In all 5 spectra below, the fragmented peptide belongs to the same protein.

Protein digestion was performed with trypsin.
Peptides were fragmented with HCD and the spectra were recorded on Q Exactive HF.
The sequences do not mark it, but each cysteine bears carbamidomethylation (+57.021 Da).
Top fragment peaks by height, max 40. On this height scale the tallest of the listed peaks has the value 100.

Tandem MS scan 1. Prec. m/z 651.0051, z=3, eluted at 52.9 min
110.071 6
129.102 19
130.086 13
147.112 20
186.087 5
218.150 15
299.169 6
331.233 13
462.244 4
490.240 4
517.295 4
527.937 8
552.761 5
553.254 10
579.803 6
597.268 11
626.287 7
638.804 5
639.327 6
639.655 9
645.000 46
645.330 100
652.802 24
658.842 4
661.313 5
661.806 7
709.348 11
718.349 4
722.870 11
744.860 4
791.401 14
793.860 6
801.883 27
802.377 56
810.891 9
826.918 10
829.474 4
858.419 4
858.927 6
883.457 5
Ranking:
- QGLAHQDRTDAQIADIAK (confidence 0.99)
Fragment annotation: {"645.33": "precursor-NH3^3", "802.38": "b15-NH3^2", "645.00": "precursor-H2O^3", "801.88": "b15-H2O^2", "652.80": "b12-NH3^2", "147.11": "y1", "129.10": "y1-H2O", "218.15": "y2", "791.40": "y14^2", "331.23": "y3", "130.09": "y1-NH3", "722.87": "y13^2", "709.35": "b13-NH3^2", "826.92": "y15^2", "553.25": "b10-NH3^2", "810.89": "b15^2", "110.07": "imm H", "299.17": "b3", "858.93": "b16-H2O^2 13C", "883.46": "y16^2", "552.76": "b10-H2O^2", "186.09": "b2", "661.31": "b12^2", "744.86": "b14-NH3^2", "658.84": "y12^2", "517.30": "y5", "829.47": "y8", "490.24": "b5-NH3", "858.42": "b16-H2O^2"}

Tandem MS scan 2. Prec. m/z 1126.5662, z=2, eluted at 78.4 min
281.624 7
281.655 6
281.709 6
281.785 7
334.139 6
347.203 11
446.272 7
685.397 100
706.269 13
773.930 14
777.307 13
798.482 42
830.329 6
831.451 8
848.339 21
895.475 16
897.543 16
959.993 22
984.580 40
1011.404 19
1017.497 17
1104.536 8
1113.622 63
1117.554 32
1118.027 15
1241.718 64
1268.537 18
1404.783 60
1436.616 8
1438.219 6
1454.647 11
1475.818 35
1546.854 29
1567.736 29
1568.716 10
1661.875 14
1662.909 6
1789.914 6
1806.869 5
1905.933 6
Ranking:
- AFDEQDAAYKESVLPAAVTAR (confidence 0.99)
Fragment annotation: {"685.40": "y7", "1241.72": "y12", "1113.62": "y11", "1404.78": "y13", "798.48": "y8", "984.58": "y10", "1475.82": "y14", "1117.55": "precursor-H2O^2", "1546.85": "y15", "1567.74": "b14", "959.99": "y18^2", "848.34": "b8", "1011.40": "b9", "1268.54": "b11", "1017.50": "y19^2", "895.48": "y17^2", "897.54": "y9", "773.93": "y15^2", "1661.88": "y16", "706.27": "b6", "777.31": "b7", "1454.65": "b13", "347.20": "y3", "1436.62": "b13-H2O", "831.45": "y16^2", "446.27": "y4", "334.14": "b3", "830.33": "b8-H2O", "1905.93": "b18", "1806.87": "b17"}

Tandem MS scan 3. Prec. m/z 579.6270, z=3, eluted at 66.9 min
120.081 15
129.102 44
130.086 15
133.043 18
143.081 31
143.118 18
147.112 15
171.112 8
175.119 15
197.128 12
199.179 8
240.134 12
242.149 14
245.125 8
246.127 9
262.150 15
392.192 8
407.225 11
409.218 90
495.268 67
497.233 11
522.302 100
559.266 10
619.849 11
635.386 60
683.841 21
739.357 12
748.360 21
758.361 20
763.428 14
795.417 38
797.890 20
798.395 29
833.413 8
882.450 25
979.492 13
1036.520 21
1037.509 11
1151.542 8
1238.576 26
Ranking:
- AAVEKSDGPSCLIFSR (confidence 0.99)
Fragment annotation: {"522.30": "y4", "409.22": "y3", "635.39": "y5", "795.42": "y6", "143.08": "b2", "798.40": "y14^2 13C", "1238.58": "y11", "882.45": "y7", "748.36": "y13^2", "1036.52": "y9", "683.84": "y12^2", "758.36": "b8", "797.89": "y14^2", "143.12": "internal AV-CO", "133.04": "imm C(cam)", "262.15": "y2", "120.08": "imm F", "175.12": "y1", "242.15": "b3", "979.49": "y8", "739.36": "y13-H2O^2", "245.13": "y2-NH3", "1151.54": "y10", "392.19": "y3-NH3", "833.41": "y15^2", "171.11": "internal AV"}

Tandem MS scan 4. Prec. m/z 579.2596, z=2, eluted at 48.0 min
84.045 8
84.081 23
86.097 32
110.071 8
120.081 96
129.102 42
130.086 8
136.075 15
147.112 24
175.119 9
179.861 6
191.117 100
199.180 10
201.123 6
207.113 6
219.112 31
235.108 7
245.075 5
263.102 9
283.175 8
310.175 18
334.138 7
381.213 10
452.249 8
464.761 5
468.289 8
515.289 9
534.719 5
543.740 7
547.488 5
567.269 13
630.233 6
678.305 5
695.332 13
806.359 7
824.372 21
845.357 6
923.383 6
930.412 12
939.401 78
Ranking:
- AFDEQDAAYK (confidence 0.99)
Fragment annotation: {"191.12": "a2", "120.08": "imm F", "939.40": "y8", "129.10": "y1-H2O", "219.11": "b2", "147.11": "y1", "84.08": "imm K-NH3", "824.37": "y7", "310.18": "y2", "136.08": "imm Y", "695.33": "y6", "567.27": "y5", "381.21": "y3", "263.10": "internal FD", "130.09": "y1-NH3", "84.05": "imm E-H2O", "452.25": "y4", "806.36": "y7-H2O", "334.14": "b3", "235.11": "internal AY", "543.74": "y9^2", "207.11": "internal AY-CO", "678.31": "y6-NH3", "245.08": "internal DE"}

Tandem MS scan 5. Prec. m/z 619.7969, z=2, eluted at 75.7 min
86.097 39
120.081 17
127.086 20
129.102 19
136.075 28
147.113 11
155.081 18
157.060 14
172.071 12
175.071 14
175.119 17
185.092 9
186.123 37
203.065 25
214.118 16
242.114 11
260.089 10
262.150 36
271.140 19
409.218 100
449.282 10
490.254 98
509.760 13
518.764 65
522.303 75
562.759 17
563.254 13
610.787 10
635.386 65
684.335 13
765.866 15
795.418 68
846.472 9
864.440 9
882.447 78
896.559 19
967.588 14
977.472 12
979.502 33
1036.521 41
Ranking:
- SDGPSCLIFSR (confidence 0.99)
Fragment annotation: {"409.22": "y3", "490.25": "y8^2", "882.45": "y7", "522.30": "y4", "795.42": "y6", "518.76": "y9^2", "635.39": "y5", "1036.52": "y9", "86.10": "imm L/I", "262.15": "y2", "979.50": "y8", "203.07": "b2", "127.09": "internal GP-CO", "155.08": "internal GP", "175.12": "y1", "120.08": "imm F", "175.07": "a2", "509.76": "y9-H2O^2", "242.11": "internal GPS", "260.09": "b3", "610.79": "precursor-H2O^2", "185.09": "internal PS", "864.44": "y7-H2O"}

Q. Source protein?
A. Transketolase (tkt, A0A9E4N6I2, Candidatus Thiodiazotropha).

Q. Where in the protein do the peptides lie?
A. AAVEKSDGPSCLIFSR (506-521), SDGPSCLIFSR (511-521), QGLAHQDRTDAQIADIAK (522-539), AFDEQDAAYK (586-595), AFDEQDAAYKESVLPAAVTAR (586-606).

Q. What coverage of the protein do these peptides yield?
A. Coverage = 55/662 residues = 8%.